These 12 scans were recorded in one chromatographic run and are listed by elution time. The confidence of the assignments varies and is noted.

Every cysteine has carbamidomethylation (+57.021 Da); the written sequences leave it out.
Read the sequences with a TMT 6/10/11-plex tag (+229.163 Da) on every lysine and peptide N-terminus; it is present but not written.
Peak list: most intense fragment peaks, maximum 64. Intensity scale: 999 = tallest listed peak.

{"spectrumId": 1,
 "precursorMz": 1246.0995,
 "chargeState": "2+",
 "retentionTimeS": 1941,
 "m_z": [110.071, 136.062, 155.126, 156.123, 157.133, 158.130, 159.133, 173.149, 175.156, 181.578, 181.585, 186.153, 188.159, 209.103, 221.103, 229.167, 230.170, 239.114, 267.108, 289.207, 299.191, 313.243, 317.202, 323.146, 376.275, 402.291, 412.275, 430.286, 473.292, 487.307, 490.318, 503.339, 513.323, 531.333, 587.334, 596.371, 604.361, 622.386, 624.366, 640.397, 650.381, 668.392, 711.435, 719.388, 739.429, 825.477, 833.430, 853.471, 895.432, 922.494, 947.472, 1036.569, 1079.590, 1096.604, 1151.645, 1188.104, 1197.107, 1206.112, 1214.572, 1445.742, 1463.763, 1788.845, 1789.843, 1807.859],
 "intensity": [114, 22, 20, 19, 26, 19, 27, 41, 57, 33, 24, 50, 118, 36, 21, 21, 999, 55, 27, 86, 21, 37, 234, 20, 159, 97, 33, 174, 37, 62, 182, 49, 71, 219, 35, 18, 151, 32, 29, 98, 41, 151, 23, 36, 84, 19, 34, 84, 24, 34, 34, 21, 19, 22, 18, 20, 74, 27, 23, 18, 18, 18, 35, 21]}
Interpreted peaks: 376.275 y1+, 490.318 y2+, 604.361 y3+, 719.388 y4+, 833.430 y5+, 947.472 y6+, 317.202 b1+, 430.286 b2+, 531.333 b3+, 668.392 b4+, 739.429 b5+, 853.471 b6+, 1096.604 b8+, 473.292 y2-NH3+, 587.334 y3-NH3+, 412.275 b2-H2O+, 513.323 b3-H2O+, 650.381 b4-H2O+, 922.494 b7-H2O+, 1445.742 b11-H3PO4+, 1788.845 b14-H3PO4+, 289.207 a1+, 402.291 a2+, 503.339 a3+, 640.397 a4+, 711.435 a5+, 825.477 a6+, 209.103 internal HA, 221.103 internal TH-H2O, 239.114 internal TH, 267.108 internal HE, 323.146 internal HAN, 110.071 imm(H), 230.170 tag ion, 1789.843 b14-H3PO4+ iso1
Proposed sequence: SLTHANSRT(+79.97)HENNDNNK via the M+1 peak
Probability: 85%
Lower-ranked matches: SLTHANS(+79.97)RTHENNDNNK via the M+1 peak 15%

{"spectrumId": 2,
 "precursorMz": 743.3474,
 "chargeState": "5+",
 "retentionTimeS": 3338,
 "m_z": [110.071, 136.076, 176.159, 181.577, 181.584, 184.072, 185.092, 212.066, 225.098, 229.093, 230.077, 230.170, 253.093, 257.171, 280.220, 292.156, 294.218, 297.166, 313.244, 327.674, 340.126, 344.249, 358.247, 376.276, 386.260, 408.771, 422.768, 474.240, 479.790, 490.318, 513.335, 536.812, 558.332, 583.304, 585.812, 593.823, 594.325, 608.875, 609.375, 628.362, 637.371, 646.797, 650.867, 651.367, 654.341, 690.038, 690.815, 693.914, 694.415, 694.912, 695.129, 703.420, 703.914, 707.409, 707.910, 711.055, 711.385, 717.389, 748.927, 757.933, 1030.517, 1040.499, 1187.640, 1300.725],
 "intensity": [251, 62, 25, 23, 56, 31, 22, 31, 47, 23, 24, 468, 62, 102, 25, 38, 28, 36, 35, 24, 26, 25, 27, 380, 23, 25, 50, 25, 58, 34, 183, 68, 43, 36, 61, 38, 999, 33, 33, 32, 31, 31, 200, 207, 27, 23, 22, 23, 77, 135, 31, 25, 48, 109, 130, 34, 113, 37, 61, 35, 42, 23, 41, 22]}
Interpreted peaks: 376.276 y1+, 513.335 y2+, 257.171 y2++, 628.362 y3+, 294.218 b1++, 358.247 b2++, 422.768 b3++, 479.790 b4++, 536.812 b5++, 1187.640 b6+, 594.325 b6++, 1300.725 b7+, 650.867 b7++, 707.409 b8++, 757.933 b9++, 1040.499 y7-H2O+, 646.797 y9-H2O++, 585.812 b6-NH3++, 748.927 b9-H2O++, 225.098 internal SH, 229.093 internal NN, 230.077 internal ND, 253.093 internal HD, 340.126 internal SHD, 110.071 imm(H), 136.076 imm(Y), 230.170 tag ion, 651.367 b7++ iso1, 707.910 b8++ iso1
Proposed sequence: KQENNDILTTNNNDY(+79.97)SHDNSNDN(+0.98)HK
Probability: 75%
Lower-ranked matches: something else 25%

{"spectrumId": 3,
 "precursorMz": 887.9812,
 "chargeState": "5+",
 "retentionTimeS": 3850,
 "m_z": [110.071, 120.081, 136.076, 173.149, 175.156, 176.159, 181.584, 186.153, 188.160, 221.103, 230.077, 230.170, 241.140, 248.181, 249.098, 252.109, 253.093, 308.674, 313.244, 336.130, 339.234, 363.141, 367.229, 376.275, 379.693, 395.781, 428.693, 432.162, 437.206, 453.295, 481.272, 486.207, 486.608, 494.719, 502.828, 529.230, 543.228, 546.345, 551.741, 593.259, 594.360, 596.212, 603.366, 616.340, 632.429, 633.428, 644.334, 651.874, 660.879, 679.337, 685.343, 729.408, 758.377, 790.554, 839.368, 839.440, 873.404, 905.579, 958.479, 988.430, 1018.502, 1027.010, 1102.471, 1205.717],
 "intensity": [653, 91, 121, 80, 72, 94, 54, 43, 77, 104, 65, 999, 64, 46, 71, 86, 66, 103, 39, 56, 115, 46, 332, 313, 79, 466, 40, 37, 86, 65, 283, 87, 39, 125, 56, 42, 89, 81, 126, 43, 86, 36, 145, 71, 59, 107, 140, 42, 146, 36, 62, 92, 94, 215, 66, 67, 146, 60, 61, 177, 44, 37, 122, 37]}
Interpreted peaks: 376.275 y1+, 790.554 y3+, 395.781 y3++, 905.579 y4+, 453.295 y4++, 502.828 y5++, 546.345 y6++, 1205.717 y7+, 603.366 y7++, 660.879 y8++, 729.408 y9++, 486.608 y9+++, 367.229 b1+, 481.272 b2+, 241.140 b2++, 644.334 b3+, 758.377 b4+, 379.693 b4++, 873.404 b5+, 437.206 b5++, 988.430 b6+, 494.719 b6++, 1102.471 b7+, 551.741 b7++, 594.360 y7-H2O++, 651.874 y8-H2O++, 958.479 y13-H3PO4++, 1027.010 y14-H3PO4++, 428.693 b5-NH3++, 486.207 b6-NH3++, 543.228 b7-NH3++, 339.234 a1+, 616.340 a3+, 230.077 internal ND, 252.109 internal HN, 253.093 internal HD, 432.162 internal IHT(+79.97), 110.071 imm(H), 120.081 imm(F), 136.076 imm(Y), 230.170 tag ion
Proposed sequence: HNYNDDNM(+15.99)FNDQHNS(+79.97)IHT(+79.97)DMEHDNSVDGKK via the M+1 peak
Probability: 75%
Lower-ranked matches: HNYNDDNMFNDQHNS(+79.97)IHT(+79.97)DM(+15.99)EHDNSVDGKK via the M+1 peak 5%; something else 20%

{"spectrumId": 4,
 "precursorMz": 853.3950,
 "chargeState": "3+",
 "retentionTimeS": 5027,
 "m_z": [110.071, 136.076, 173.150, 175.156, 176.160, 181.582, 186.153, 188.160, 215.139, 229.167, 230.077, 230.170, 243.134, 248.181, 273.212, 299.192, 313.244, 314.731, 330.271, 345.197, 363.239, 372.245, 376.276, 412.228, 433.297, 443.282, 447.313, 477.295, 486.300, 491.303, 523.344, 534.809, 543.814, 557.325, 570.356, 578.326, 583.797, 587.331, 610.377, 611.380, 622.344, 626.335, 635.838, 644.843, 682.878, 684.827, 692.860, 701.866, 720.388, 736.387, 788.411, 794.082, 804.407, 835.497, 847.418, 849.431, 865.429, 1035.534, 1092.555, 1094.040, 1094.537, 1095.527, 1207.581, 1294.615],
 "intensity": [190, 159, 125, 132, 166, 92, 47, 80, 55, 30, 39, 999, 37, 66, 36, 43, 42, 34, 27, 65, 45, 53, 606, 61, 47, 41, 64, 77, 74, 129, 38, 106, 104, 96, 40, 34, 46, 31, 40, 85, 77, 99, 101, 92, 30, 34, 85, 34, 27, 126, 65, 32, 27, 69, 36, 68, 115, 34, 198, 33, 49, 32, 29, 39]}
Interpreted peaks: 376.276 y1+, 491.303 y2+, 622.344 y3+, 736.387 y4+, 865.429 y5+, 1035.534 y7+, 1092.555 y8+, 1207.581 y9+, 847.418 y5-H2O+, 372.245 b3-H3PO4++, 412.228 b3-H2O++, 486.300 b5-H3PO4++, 543.814 b6-H3PO4++, 583.797 b6-H2O++, 684.827 b8-H3PO4++, 230.077 internal N(+0.98)GG, 230.170 tag ion
Proposed sequence: SKS(+79.97)LDDS(+79.97)N(+0.98)GGIENMDK
Probability: 90%
Lower-ranked matches: -

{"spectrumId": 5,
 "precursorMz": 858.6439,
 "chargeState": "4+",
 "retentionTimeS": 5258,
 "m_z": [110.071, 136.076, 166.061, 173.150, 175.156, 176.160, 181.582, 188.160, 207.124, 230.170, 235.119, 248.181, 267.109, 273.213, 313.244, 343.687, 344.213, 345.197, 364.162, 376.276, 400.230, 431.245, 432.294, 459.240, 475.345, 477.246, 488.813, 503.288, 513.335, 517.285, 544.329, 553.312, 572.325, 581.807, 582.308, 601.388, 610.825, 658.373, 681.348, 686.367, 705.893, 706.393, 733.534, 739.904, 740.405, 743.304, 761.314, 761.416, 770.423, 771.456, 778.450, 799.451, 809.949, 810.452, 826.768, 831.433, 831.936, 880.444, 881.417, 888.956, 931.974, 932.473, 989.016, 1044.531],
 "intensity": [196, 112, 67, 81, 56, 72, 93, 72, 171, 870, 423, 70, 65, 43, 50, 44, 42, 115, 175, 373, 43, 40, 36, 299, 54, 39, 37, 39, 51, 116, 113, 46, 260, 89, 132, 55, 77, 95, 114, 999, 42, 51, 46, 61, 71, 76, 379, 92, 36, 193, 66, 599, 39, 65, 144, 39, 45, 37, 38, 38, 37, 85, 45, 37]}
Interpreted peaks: -
Proposed sequence: no peptide assigned

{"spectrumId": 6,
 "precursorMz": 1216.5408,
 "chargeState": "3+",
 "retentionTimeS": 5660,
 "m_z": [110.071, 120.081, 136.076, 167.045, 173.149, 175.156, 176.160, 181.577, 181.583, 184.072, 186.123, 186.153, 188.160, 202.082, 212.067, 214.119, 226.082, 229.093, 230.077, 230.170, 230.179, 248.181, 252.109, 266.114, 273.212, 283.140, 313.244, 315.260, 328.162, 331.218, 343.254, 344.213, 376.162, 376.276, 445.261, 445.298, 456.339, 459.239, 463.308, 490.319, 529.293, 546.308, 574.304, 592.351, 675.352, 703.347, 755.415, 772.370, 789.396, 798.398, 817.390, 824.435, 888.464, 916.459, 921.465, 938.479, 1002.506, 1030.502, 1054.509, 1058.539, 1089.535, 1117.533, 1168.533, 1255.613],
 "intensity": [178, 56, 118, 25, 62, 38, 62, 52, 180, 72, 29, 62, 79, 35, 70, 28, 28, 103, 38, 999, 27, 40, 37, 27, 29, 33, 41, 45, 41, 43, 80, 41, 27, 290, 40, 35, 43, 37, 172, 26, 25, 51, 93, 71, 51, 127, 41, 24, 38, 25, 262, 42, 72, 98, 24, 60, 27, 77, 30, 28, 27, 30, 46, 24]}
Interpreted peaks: 376.276 y1+, 463.308 y2+, 592.351 y3+, 755.415 y4+, 331.218 b1+, 445.261 b2+, 574.304 b3+, 703.347 b4+, 817.390 b5+, 916.459 b6+, 1030.502 b7+, 1117.533 b8+, 445.298 y2-H2O+, 824.435 y5-H3PO4+, 938.479 y6-H3PO4+, 1168.533 y8-H3PO4+, 546.308 a3+, 675.352 a4+, 789.396 a5+, 888.464 a6+, 1002.506 a7+, 1089.535 a8+, 328.162 internal NVN, 376.162 internal NNF, 120.081 imm(F), 136.076 imm(Y), 230.170 tag ion
Proposed sequence: TNEENVNSM(+15.99)NSVNNVNNFIDDNS(+79.97)YESK via the M+2 peak
Probability: 99%
Lower-ranked matches: -

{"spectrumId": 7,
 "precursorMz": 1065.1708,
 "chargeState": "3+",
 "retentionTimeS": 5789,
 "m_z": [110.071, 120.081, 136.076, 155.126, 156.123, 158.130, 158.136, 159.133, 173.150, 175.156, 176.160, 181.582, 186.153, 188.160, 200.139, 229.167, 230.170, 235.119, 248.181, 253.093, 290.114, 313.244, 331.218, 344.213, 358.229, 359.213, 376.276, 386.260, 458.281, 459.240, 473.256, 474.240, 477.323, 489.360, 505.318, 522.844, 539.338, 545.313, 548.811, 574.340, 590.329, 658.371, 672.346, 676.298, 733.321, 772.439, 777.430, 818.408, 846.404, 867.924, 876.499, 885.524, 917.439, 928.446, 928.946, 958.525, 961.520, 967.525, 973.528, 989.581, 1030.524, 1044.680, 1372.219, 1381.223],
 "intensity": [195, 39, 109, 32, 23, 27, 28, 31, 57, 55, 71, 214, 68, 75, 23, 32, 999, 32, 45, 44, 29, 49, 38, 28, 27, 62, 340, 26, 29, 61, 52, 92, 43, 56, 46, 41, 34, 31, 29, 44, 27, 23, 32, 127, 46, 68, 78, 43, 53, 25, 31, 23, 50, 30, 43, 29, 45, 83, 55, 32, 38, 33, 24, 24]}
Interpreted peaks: 376.276 y1+, 505.318 y2+, 359.213 b1+, 474.240 b2+, 676.298 b4+, 733.321 b5+, 846.404 b6+, 917.439 b7+, 1030.524 b8+, 574.340 y3-H3PO4+, 1044.680 y5-H3PO4+, 522.844 y5-H3PO4++, 331.218 a1+, 818.408 a6+, 230.170 tag ion
Proposed sequence: EDSDGLALSRS(+79.97)LES(+79.97)SDIKS(+79.97)EK
Probability: 20%
Lower-ranked matches: EDSDGLALS(+79.97)RSLES(+79.97)SDIKS(+79.97)EK 15%; EDSDGLALS(+79.97)RS(+79.97)LESSDIKS(+79.97)EK 15%; EDSDGLALSRSLES(+79.97)S(+79.97)DIKS(+79.97)EK 15%; something else 35%

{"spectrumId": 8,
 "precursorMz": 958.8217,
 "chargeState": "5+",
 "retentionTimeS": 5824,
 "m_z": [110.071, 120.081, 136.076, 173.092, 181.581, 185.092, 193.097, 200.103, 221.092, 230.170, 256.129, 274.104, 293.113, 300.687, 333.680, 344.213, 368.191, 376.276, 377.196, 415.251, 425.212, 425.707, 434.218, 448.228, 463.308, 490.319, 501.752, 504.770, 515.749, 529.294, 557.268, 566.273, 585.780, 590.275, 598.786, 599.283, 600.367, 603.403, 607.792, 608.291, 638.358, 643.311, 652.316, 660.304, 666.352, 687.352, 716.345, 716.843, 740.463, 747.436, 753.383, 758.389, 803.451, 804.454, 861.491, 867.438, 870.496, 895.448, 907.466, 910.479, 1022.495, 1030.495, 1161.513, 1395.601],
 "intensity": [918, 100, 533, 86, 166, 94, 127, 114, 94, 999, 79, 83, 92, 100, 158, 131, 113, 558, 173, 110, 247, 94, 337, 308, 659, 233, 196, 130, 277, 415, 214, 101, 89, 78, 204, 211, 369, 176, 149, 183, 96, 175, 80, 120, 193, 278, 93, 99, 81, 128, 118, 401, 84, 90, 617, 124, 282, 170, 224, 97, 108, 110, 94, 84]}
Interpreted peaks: 376.276 y1+, 463.308 y2+, 600.367 y3+, 300.687 y3++, 747.436 y4+, 907.466 y5+, 1022.495 y6+, 344.213 b1+, 415.251 b2+, 529.294 b3+, 666.352 b4+, 333.680 b4++, 753.383 b5+, 377.196 b5++, 434.218 b6++, 1030.495 b7+, 515.749 b7++, 566.273 b8++, 652.316 b10++, 716.345 b11++, 368.191 b5-H2O++, 425.212 b6-H2O++, 425.707 b6-NH3++, 557.268 b8-H2O++, 607.792 b9-H2O++, 643.311 b10-H2O++, 638.358 a4+, 173.092 internal TA, 193.097 internal GY-CO, 200.103 internal AQ, 221.092 internal GY, 293.113 internal YE, 110.071 imm(H), 120.081 imm(F), 136.076 imm(Y), 230.170 tag ion, 608.291 b9-H2O++ iso1, 716.843 b11++ iso1
Proposed sequence: NANHSNYTTAQATTNGYEAIGENTFEHGT(+79.97)SFEN(+0.98)CFHSK via the M+1 peak
Probability: 65%
Lower-ranked matches: NANHSNYTTAQATTN(+0.98)GYEAIGENTFEHGT(+79.97)SFENCFHSK via the M+1 peak 15%; something else 20%

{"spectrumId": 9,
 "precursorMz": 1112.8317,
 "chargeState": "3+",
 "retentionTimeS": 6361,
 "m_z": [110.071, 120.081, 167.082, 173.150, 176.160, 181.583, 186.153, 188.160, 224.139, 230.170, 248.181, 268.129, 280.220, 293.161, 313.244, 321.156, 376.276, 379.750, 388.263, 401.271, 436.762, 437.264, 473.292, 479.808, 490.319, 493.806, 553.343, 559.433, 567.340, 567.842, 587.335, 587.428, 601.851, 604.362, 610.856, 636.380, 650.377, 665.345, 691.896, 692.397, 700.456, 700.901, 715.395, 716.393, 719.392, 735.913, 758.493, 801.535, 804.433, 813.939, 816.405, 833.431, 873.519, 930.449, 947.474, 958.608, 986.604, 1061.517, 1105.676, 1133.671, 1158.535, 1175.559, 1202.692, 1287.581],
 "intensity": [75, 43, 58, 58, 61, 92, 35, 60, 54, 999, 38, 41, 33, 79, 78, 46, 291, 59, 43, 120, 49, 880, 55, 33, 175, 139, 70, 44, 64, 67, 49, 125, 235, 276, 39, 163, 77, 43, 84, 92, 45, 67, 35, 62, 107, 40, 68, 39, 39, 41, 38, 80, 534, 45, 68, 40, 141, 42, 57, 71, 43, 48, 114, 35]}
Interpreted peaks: 376.276 y1+, 490.319 y2+, 604.362 y3+, 719.392 y4+, 833.431 y5+, 947.474 y6+, 1061.517 y7+, 1175.559 y8+, 587.428 b1+, 758.493 b3+, 379.750 b3++, 873.519 b4+, 437.264 b4++, 986.604 b5+, 493.806 b5++, 1133.671 b6+, 567.340 b6++, 473.292 y2-NH3+, 587.335 y3-NH3+, 816.405 y5-NH3+, 930.449 y6-NH3+, 1158.535 y8-NH3+, 1287.581 y9-NH3+, 1202.692 b7-H3PO4+, 601.851 b7-H3PO4++, 650.377 b8-H3PO4++, 700.901 b9-H3PO4++, 559.433 a1+, 958.608 a5+, 1105.676 a6+, 120.081 imm(F), 230.170 tag ion, 567.842 b6++ iso1
Proposed sequence: KGNDLFS(+79.97)PTSS(+79.97)S(+79.97)IENNNNDNNK
Probability: 35%
Lower-ranked matches: KGNDLFS(+79.97)PTS(+79.97)S(+79.97)SIENNNNDNNK 30%; KGNDLFS(+79.97)PTS(+79.97)SS(+79.97)IENNNNDNNK 25%

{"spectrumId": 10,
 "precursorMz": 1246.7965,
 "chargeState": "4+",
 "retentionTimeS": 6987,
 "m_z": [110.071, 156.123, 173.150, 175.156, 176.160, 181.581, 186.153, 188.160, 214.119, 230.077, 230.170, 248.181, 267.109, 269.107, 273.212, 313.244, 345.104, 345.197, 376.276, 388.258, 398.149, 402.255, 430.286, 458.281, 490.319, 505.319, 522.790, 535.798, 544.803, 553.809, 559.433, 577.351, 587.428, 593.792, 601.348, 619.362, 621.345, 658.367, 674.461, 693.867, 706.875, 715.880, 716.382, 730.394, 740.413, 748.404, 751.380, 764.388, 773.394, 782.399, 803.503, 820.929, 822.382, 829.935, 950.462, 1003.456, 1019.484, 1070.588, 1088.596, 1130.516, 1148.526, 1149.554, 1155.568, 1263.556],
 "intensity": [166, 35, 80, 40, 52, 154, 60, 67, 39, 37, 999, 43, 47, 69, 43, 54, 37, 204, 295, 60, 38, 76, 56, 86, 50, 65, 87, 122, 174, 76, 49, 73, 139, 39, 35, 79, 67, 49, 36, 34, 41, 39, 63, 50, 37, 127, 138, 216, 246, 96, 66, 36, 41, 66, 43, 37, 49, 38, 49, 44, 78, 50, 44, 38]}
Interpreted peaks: 376.276 y1+, 505.319 y2+, 619.362 y3+, 748.404 y4+, 950.462 y6+, 587.428 b1+, 674.461 b2+, 803.503 b3+, 402.255 b3++, 593.792 b6++, 822.382 b10++, 601.348 y3-H2O+, 730.394 y4-H2O+, 1019.484 y7-H3PO4+, 1148.526 y8-H3PO4+, 1263.556 y9-H3PO4+, 1088.596 b6-H3PO4+, 544.803 b6-H3PO4++, 658.367 b8-H3PO4++, 715.880 b9-H3PO4++, 773.394 b10-H3PO4++, 829.935 b11-H3PO4++, 559.433 a1+, 345.104 internal NDD, 398.149 internal MHE, 716.382 internal NEKD, 110.071 imm(H), 230.170 tag ion
Proposed sequence: KSETS(+79.97)DINDDLINVDMHEFS(+79.97)NNEKDES(+79.97)SDENEK
Probability: 55%
Lower-ranked matches: KSET(+79.97)SDINDDLINVDMHEFS(+79.97)NNEKDES(+79.97)SDENEK 40%

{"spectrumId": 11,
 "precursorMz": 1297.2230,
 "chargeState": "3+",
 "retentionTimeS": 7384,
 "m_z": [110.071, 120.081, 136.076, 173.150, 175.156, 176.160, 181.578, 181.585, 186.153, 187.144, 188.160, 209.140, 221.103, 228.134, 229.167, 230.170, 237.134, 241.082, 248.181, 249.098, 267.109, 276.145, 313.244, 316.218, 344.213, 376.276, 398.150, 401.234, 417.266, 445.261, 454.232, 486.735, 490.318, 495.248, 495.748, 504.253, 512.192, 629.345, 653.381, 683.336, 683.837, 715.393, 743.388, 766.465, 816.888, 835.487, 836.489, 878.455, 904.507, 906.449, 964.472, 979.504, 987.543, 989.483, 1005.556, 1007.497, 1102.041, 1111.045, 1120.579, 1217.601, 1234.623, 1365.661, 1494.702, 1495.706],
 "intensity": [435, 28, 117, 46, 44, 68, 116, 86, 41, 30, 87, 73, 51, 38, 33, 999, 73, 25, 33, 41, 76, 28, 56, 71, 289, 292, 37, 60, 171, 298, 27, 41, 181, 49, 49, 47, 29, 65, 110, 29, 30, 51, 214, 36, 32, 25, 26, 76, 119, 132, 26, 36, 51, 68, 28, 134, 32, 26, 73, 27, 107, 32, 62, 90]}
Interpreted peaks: 376.276 y1+, 490.318 y2+, 653.381 y3+, 766.465 y4+, 344.213 b1+, 445.261 b2+, 629.345 b4+, 743.388 b5+, 906.449 b6+, 1007.497 b7+, 1120.579 b8+, 1234.623 b9+, 1365.661 b10+, 1494.702 b11+, 835.487 y5-H3PO4+, 989.483 b7-H2O+, 1217.601 b9-NH3+, 316.218 a1+, 417.266 a2+, 715.393 a5+, 878.455 a6+, 979.504 a7+, 209.140 internal HV-CO, 228.134 internal LN, 237.134 internal HV, 249.098 internal EH-H2O, 267.109 internal EH, 398.150 internal MEH, 512.192 internal NMEH, 110.071 imm(H), 120.081 imm(F), 136.076 imm(Y), 230.170 tag ion, 836.489 y5-H3PO4+ iso1, 1495.706 b11+ iso1
Proposed sequence: NTPSNYTLNMEHVTGEENNS(+79.97)FTS(+79.97)S(+79.97)LYNK
Probability: 20%
Lower-ranked matches: NTPSNYTLNMEHVTGEENNSFT(+79.97)S(+79.97)S(+79.97)LYNK 15%; NTPSNYTLNMEHVTGEENNS(+79.97)FT(+79.97)SS(+79.97)LYNK 15%; NTPSNYTLNMEHVT(+79.97)GEENNS(+79.97)FTSS(+79.97)LYNK 15%; something else 35%

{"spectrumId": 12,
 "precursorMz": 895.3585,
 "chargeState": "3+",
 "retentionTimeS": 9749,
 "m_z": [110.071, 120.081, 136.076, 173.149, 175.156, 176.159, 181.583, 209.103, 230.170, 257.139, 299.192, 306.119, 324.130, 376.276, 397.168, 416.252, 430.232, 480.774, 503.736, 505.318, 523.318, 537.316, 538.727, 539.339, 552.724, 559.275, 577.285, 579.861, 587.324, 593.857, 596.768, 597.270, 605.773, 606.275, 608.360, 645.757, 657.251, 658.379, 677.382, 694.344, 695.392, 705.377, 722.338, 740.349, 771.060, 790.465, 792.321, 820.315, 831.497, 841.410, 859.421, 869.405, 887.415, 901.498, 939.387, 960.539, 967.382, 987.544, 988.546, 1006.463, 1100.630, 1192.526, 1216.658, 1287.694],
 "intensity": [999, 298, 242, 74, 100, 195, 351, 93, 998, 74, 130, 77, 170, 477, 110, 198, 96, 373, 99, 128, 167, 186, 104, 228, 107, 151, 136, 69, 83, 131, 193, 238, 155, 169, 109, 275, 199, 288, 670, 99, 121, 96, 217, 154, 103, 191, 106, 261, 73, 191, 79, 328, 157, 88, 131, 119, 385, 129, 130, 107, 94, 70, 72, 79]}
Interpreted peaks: -
Proposed sequence: unidentified

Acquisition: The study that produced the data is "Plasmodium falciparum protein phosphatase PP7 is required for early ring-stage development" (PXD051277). Taxon: Plasmodium falciparum 3D7. Sample details: strain: 3D7 DiCre PP7-HA:loxP; material: schizonts (saponin-lysed parasite pellet); medium: RPMI 1640 with Albumax II in human erythrocytes; extract: SMOAC phosphopeptide enrichment, basic reversed-phase fractionation; tmt channels: vehicle (DMSO) vs rapamycin-induced PP7 disruption, 5 each; fraction: fraction 4. Digestion: trypsin. Run on Orbitrap Eclipse, fragmented with HCD.